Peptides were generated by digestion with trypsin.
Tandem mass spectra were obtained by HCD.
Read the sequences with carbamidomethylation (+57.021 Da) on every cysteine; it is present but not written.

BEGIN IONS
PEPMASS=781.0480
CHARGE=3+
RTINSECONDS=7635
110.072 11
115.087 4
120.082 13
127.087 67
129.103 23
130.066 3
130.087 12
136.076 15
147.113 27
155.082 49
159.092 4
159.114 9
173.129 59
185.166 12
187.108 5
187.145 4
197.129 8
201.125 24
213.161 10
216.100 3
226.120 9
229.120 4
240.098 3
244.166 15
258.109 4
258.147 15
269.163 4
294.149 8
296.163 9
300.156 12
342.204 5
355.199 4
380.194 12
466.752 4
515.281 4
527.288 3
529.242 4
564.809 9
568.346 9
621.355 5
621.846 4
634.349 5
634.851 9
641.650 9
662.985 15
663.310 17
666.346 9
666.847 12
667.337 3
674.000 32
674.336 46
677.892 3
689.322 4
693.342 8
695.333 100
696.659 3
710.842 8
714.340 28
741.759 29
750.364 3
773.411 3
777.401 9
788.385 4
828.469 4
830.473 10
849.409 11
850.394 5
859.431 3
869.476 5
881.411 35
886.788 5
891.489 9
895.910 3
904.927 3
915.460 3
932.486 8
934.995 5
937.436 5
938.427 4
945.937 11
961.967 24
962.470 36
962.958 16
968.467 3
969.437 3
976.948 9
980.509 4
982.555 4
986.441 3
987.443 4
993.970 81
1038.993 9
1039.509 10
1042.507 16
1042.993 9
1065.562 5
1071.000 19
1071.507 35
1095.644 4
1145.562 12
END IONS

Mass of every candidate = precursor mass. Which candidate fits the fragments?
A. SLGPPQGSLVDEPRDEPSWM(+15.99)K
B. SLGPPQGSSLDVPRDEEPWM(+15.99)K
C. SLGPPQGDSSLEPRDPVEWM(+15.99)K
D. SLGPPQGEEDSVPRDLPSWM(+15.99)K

Best fit: D
b and y ions that find a matching peak: 9 for A, 10 for B, 10 for C and 13 for D.

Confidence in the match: firm
Annotated peaks: 129.103 -> y1-H2O, 130.087 -> y1-NH3, 147.113 -> y1, 159.092 -> W immonium, 173.129 -> a2, 201.125 -> b2, 258.147 -> b3, 294.149 -> y2, 355.199 -> b4, 380.194 -> y6-H2O++, 634.349 -> y11-CH4SO++, 666.346 -> y11++, 666.847 -> y11++ isotope, 695.333 -> y18+++, 714.340 -> y19+++, 777.401 -> y6, 788.385 -> y13++, 849.409 -> y15-CH4SO++, 881.411 -> y15++, 961.967 -> y17-CH4SO++, 962.470 -> y17-CH4SO++ isotope, 993.970 -> y17++, 1042.507 -> y18++, 1071.000 -> y19++, 1071.507 -> y19++ isotope, 1145.562 -> y9